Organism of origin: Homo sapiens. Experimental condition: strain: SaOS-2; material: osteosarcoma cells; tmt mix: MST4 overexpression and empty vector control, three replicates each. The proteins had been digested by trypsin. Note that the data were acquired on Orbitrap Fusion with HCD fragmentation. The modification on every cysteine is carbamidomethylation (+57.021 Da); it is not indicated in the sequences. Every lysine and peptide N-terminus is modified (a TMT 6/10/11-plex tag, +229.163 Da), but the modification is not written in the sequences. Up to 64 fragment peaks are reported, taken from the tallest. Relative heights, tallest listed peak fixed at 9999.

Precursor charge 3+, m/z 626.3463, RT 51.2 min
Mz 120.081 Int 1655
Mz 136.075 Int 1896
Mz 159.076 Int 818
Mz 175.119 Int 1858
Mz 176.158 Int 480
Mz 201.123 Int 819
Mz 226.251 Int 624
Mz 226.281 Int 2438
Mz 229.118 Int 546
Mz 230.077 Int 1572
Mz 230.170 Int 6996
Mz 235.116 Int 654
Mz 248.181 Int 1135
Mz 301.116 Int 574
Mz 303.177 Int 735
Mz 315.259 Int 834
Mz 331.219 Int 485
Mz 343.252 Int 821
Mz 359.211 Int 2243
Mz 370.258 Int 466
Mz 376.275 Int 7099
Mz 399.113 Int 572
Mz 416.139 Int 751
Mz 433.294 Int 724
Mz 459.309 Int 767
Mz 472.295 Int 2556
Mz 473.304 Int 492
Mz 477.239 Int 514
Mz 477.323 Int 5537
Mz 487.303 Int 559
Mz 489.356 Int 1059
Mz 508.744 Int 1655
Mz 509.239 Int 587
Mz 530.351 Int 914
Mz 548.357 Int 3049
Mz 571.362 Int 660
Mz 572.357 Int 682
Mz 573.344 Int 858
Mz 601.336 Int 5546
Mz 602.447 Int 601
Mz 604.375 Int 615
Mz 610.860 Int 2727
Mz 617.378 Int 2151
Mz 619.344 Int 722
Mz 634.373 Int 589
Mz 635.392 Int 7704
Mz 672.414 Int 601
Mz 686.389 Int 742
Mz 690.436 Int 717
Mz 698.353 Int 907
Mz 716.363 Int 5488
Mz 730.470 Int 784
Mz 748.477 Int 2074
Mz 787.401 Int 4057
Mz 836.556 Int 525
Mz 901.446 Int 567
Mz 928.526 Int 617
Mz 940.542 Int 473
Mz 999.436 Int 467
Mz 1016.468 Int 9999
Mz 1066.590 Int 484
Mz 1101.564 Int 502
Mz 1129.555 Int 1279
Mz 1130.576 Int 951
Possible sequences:
1. ELEN(+0.98)ANDLLSATK	almost certain, 99%
Chemical formula: C75[13C]8H139N17[15N]2O29; Monoisotopic mass: 1876.0195 Da; Error: -1.3 ppm; Intensity explained: 71%; Backbone bonds with an ion: 12 of 12; Species: Homo sapiens; Precursor neutral mass: 1876.017 Da; Order not shown by the fragments: none
Annotated peaks: 159.08 int SA, 201.12 int LS, 229.12 int DL, 230.08 int ND, 230.17 tag ion, 301.12 int N(+0.98)AN, 331.22 a1, 359.21 b1, 376.28 y1, 416.14 int N(+0.98)AND, 459.31 y2-H2O, 472.30 b2, 477.32 y2, 530.35 y3-H2O, 548.36 y3, 573.34 a3, 601.34 b3, 617.38 y4-H2O, 635.39 y4, 698.35 b4-H2O, 716.36 b4, 730.47 y5-H2O, 748.48 y5, 787.40 b5, 901.45 b6, 999.44 b7-NH3, 1016.47 b7, 1101.56 a8, 1129.56 b8